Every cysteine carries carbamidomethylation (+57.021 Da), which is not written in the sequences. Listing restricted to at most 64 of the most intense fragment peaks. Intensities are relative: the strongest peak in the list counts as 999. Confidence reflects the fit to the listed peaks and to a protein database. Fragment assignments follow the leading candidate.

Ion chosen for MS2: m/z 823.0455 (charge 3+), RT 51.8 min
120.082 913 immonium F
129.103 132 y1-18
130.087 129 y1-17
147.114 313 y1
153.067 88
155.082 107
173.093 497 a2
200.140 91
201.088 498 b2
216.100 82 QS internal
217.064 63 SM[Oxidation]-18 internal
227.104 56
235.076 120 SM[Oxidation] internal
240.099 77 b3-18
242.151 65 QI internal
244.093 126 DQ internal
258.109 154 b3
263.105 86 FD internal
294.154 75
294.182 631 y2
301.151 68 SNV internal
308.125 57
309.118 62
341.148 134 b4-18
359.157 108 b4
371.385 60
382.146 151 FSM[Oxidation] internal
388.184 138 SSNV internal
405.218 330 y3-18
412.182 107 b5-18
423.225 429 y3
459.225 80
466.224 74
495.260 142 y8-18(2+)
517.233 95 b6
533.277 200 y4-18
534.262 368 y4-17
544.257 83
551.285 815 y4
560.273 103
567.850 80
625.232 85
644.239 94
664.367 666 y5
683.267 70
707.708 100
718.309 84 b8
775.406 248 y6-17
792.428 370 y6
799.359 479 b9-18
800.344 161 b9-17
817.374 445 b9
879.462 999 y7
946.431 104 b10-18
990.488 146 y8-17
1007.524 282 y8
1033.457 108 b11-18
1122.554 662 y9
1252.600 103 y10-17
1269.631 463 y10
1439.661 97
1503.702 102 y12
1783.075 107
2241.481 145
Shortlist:
1. AEGTASSNVFSM[Oxidation]FDQSQIQEFK, confident
Modifications: oxidation on M12
Chemical formula: C106H159N27O39S
Calculated monoisotopic mass: 2466.1009 Da
Mass error: +5.6 ppm
Matched intensity: 88%
Protein: Myosin regulatory light chain 10 (MYL10, Q9BUA6)
Protein positions: 35-56
Protein's organism: Homo sapiens
Precursor neutral mass: 2466.115 Da
Stretches of unproven order: A1-E2, A5-S6, S7-N8, S11-M12

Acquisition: Derived from Homo sapiens. The peptides come from proteins digested with trypsin. Precursor fragmentation: HCD.